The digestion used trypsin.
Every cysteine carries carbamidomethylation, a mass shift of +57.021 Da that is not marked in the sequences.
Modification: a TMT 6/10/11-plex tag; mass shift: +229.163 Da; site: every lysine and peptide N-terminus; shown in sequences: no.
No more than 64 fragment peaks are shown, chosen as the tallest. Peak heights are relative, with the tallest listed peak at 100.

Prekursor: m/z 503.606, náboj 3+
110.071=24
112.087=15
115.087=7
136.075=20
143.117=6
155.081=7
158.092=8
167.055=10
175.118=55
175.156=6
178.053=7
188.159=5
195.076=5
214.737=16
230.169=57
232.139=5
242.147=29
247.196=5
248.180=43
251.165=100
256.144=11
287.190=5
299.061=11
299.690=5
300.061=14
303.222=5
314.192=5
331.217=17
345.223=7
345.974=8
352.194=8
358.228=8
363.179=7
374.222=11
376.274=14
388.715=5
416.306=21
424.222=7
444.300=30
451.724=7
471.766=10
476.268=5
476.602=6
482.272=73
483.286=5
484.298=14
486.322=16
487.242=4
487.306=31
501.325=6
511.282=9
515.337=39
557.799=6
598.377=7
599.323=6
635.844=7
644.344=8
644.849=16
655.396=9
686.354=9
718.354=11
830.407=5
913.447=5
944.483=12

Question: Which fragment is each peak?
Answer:
175.118 y(1)
501.325 y(4)
251.165 y(4)++
352.194 y(6)++
424.222 y(8)++
331.217 b(1)
444.300 b(2)
515.337 b(3)
158.092 y(1)-NH3
314.192 y(2)-NH3
484.298 y(4)-NH3
599.323 y(5)-NH3
686.354 y(6)-NH3
830.407 y(8)-NH3
598.377 b(4)-CH4SO
655.396 b(5)-CH4SO
944.483 b(8)-CH4SO
303.222 a(1)
416.306 a(2)
482.272 parent-CH4SO+++
112.087 Imm-R-NH3
230.169 cleaved tag

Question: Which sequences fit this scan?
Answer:
1) TIAM[+15.9949]GSSDGLRR | secure

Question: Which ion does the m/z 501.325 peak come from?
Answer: It is y(4) at m/z 501.325: the last 4 residues (GLRR), charge 1+.

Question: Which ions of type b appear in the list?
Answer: b1, b2 and b3.

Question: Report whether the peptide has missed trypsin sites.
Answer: Yes; the enzyme missed 1, after R11.